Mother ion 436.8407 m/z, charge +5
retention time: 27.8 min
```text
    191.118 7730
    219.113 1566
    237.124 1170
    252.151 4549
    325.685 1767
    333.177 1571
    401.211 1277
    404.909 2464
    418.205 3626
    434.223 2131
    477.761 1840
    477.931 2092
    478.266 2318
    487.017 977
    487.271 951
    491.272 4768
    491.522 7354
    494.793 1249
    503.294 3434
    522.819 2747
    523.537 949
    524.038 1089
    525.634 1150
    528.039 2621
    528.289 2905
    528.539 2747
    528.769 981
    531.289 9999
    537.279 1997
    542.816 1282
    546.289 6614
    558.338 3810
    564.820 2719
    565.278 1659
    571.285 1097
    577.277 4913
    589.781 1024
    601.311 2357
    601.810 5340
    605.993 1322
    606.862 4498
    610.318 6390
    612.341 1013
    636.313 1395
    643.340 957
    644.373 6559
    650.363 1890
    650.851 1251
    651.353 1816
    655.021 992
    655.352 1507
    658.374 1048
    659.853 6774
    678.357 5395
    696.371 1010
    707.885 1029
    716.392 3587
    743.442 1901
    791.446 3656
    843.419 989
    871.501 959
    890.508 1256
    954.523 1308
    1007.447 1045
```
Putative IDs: {"AFSRSSILVQHQRVHTGEK": "confident, 99%"}
Modified residues: none | Formula: C94H154N32O28 | Calculated mass: 2179.1610 Da | Precursor error: +2.8 ppm | Explained intensity: 37% | Protein: Zinc finger protein 24 (ZNF24, P17028) | Residues: 287-305 | Protein's organism: Homo sapiens | Stretches of unproven order: A1-F2, S3-S6, Q12-V14, G17-K19
Ion assignments:
191.118  a2
219.113  b2
333.177  y3
418.205  int SRSS
434.223  y4
477.761  y8++
477.931  y12+++
478.266  y12+++ 13C
537.279  y9-H2O++
546.289  y9++
571.285  y5
601.311  y10-H2O++
601.810  y10-NH3++
610.318  y10++
636.313  b6
650.851  y11-H2O++
651.353  y11-H2O++ 13C
659.853  y11++
707.885  y12-NH3++
716.392  y12++

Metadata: organism=Homo sapiens. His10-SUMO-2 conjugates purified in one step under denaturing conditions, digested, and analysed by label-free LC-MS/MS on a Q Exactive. Recorded for this sample: strain: U2OS; treatment: hydroxyurea; time: 2 h; extract: His10-SUMO-2 conjugate purification (denaturing). Digestion of the proteins employed trypsin. Fragmentation was done with HCD.